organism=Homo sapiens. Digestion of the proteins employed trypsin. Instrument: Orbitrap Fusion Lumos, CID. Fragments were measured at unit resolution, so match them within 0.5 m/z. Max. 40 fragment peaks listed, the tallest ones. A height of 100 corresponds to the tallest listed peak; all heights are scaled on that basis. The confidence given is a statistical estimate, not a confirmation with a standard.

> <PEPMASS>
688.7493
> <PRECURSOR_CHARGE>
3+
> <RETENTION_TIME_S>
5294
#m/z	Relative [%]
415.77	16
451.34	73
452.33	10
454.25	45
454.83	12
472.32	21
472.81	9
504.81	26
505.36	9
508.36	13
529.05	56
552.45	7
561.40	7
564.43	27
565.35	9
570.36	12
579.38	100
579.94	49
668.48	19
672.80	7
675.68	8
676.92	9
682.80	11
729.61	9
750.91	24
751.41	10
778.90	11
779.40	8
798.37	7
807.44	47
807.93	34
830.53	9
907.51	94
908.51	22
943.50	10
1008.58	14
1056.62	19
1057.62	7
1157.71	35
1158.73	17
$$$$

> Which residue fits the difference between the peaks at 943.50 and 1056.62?
Spacing 113.12 -> leucine or isoleucine (L/I), residue mass 113.08.

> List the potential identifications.
[TMTpro]-LVQQGLLTPDMLK[TMTpro]
Estimated confidence: 0.99

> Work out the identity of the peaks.
- 415.77: b5++
- 451.34: y1
- 452.33: y1 iso1
- 454.25: y5++
- 472.32: b6++
- 504.81: y6++
- 529.05: b7++
- 552.45: y7-H2O++
- 561.40: y7++
- 564.43: y2
- 565.35: y2 iso1
- 570.36: b8-H2O++
- 579.38: b8++
- 682.80: p-H2O+++
- 750.91: b11++
- 798.37: b12-H2O++
- 807.44: b12++
- 830.53: b5
- 907.51: y5
- 908.51: y5 iso1
- 943.50: b6
- 1008.58: y6
- 1056.62: b7
- 1057.62: b7 iso1
- 1157.71: b8
- 1158.73: b8 iso1

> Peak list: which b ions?
b5, b6, b7, b8, b11 and b12.

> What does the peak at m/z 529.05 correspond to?
The peak at m/z 529.05 is assigned to b7++, which represents the first 7 residues (LVQQGLL), charge 2+.

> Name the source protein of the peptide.
ATP-dependent RNA helicase SUPV3L1, mitochondrial (SUPV3L1, Q8IYB8), residues 737 to 749.